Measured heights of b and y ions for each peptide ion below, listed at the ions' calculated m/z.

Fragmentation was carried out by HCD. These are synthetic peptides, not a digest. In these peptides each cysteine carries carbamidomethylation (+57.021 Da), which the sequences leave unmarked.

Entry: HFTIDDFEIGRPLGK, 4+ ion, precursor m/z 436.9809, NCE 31
[
147.113 300 = y1
159.113 510 = y3 2+
204.134 230 = y2
285.135 870 = b2
314.200 320 = y6 2+
370.742 620 = y7 2+
386.182 620 = b3
414.271 180 = y4
435.264 310 = y8 2+
499.266 210 = b4
508.798 170 = y9 2+
566.311 190 = y10 2+
614.293 220 = b5
623.825 120 = y11 2+
627.394 1000 = y6
729.320 520 = b6
740.478 440 = y7
869.520 240 = y8
]

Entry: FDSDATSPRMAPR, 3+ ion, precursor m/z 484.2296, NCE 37
[
175.119 260 = y1
263.103 170 = b2
272.172 80 = y2
343.209 160 = y3
364.205 100 = y6 2+
407.721 100 = y7 2+
458.245 150 = y8 2+
474.249 110 = y4
493.764 1000 = y9 2+
551.277 180 = y10 2+
594.793 910 = y11 2+
652.307 630 = y12 2+
]

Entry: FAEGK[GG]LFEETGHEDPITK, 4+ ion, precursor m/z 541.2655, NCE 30
[
147.113 200 = y1
219.113 530 = b2
248.160 380 = y2
324.161 20 = b5 2+
348.155 80 = b3
361.245 20 = y3
405.177 40 = b4
420.217 100 = y7 2+
448.727 80 = y8 2+
454.237 20 = b7 2+
458.297 730 = y4
468.221 60 = y12 3+
499.251 240 = y9 2+
563.772 290 = y10 2+
573.324 60 = y5
586.628 100 = y14 3+
605.635 120 = y15 3+
628.294 670 = y11 2+
647.315 150 = b5
648.650 70 = y16 3+
672.329 200 = y17 3+
701.828 1000 = y12 2+
758.370 560 = y13 2+
760.399 150 = b6
839.426 60 = y7
852.879 40 = b14 2+
879.439 80 = y14 2+
896.447 100 = y8
907.467 50 = b7
907.950 80 = y15 2+
997.495 80 = y9
1126.537 40 = y10
1255.580 20 = y11
]

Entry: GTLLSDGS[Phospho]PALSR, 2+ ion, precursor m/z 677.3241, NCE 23
[
159.076 20 = b2
175.119 30 = y1
262.151 120 = y2
272.160 240 = b3
375.235 50 = y3
385.245 250 = b4
472.277 100 = b5
485.206 20 = y9 2+
541.748 180 = y10 2+
543.325 190 = y5
587.304 50 = b6
598.290 210 = y11 2+
648.813 60 = y12 2+
710.323 40 = y6
767.345 170 = y7
882.372 260 = y8
969.404 1000 = y9
1082.488 200 = y10
1195.572 20 = y11
]

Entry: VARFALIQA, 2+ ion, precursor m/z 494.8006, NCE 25
[
171.113 10 = b2
218.114 380 = y2
327.214 30 = b3
329.705 80 = b6 2+
331.198 60 = y3
386.247 180 = b7 2+
450.277 240 = b8 2+
474.282 10 = b4
545.319 80 = b5
658.404 770 = b6
771.488 1000 = b7
818.488 10 = y7
899.546 30 = b8
]

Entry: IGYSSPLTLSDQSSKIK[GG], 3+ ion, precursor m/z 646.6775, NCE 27
[
171.113 280 = b2
261.156 640 = y1
334.176 140 = b3
374.240 340 = y2
402.732 80 = y6 2+
421.208 100 = b4
460.246 40 = y7 2+
502.335 220 = y3
503.762 100 = y8 2+
508.240 120 = b5
560.304 90 = y9 2+
589.367 480 = y4
605.293 100 = b6
610.828 150 = y10 2+
676.399 980 = y5
715.896 1000 = y12 2+
718.377 170 = b7
759.412 420 = y13 2+
802.928 310 = y14 2+
804.457 320 = y6
819.425 370 = b8
884.460 380 = y15 2+
912.971 850 = y16 2+
919.484 570 = y7
932.509 160 = b9
1006.516 980 = y8
1119.600 240 = y9
1134.568 70 = b11
1220.648 180 = y10
1430.785 40 = y12
]

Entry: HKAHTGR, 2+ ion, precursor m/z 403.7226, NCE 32
[
175.119 170 = y1
232.140 30 = y2
235.627 40 = y4 2+
266.161 150 = b2
271.146 10 = y5 2+
333.188 80 = y3
335.193 110 = y6 2+
337.198 40 = b3
470.247 210 = y4
541.284 1000 = y5
669.379 500 = y6
]

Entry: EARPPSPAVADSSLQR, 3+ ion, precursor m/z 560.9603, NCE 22
[
175.119 90 = y1
303.178 60 = y2
319.666 40 = b6 2+
368.193 90 = b7 2+
388.698 150 = y7 2+
403.711 360 = b8 2+
416.262 40 = y3
438.233 200 = y8 2+
453.246 700 = b9 2+
454.241 40 = b4
488.764 360 = b10 2+
503.294 250 = y4
522.278 310 = y10 2+
546.278 80 = b11 2+
589.794 130 = b12 2+
590.326 410 = y5
633.310 40 = b13 2+
638.326 270 = b6
705.353 870 = y6
735.378 30 = b7
740.897 70 = y14 2+
776.390 1000 = y7
806.416 610 = b8
875.458 230 = y8
905.484 200 = b9
946.495 80 = y9
976.521 40 = b10
]

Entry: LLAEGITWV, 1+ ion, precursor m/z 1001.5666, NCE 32
[
227.175 430 = b2
298.213 290 = b3
304.166 370 = y2
405.213 220 = y3
427.255 220 = b4
484.277 1000 = b5
597.361 260 = b6
698.408 280 = b7
]

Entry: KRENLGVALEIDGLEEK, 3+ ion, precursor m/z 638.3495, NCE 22
[
276.155 100 = y2
399.235 500 = b7 2+
434.754 700 = b8 2+
491.296 1000 = b9 2+
523.274 100 = y9 2+
555.817 1000 = b10 2+
575.304 200 = y5
612.359 500 = b11 2+
669.872 300 = b12 2+
690.330 400 = y6
797.463 100 = b7
803.415 400 = y7
932.457 400 = y8
1045.541 200 = y9
1116.578 100 = y10
]

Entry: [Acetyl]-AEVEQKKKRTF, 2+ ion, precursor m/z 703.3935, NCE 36
[
166.086 40 = y1
243.098 1000 = b2
267.134 50 = y2
342.166 610 = b3
404.264 120 = y6 2+
423.235 430 = y3
468.293 100 = y7 2+
471.209 190 = b4
532.814 190 = y8 2+
551.330 570 = y4
570.330 160 = b9 2+
582.348 460 = y9 2+
646.870 190 = y10 2+
679.425 630 = y5
807.520 580 = y6
935.578 490 = y7
1064.621 590 = y8
1163.690 90 = y9
]

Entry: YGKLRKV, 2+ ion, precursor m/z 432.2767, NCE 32
[
118.086 30 = y1
221.092 80 = b2
246.181 50 = y2
309.690 20 = b5 2+
322.234 200 = y5 2+
349.187 20 = b3
350.745 610 = y6 2+
373.737 130 = b6 2+
402.282 150 = y3
462.271 30 = b4
515.366 590 = y4
618.372 20 = b5
643.461 310 = y5
700.483 1000 = y6
746.467 30 = b6
]

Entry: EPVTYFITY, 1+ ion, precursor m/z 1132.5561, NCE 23
[
326.171 20 = b3
396.213 20 = y3
427.219 80 = b4
543.281 80 = y4
590.282 280 = b5
706.345 70 = y5
737.350 690 = b6
807.392 110 = y6
850.435 1000 = b7
906.461 10 = y7
951.482 350 = b8
]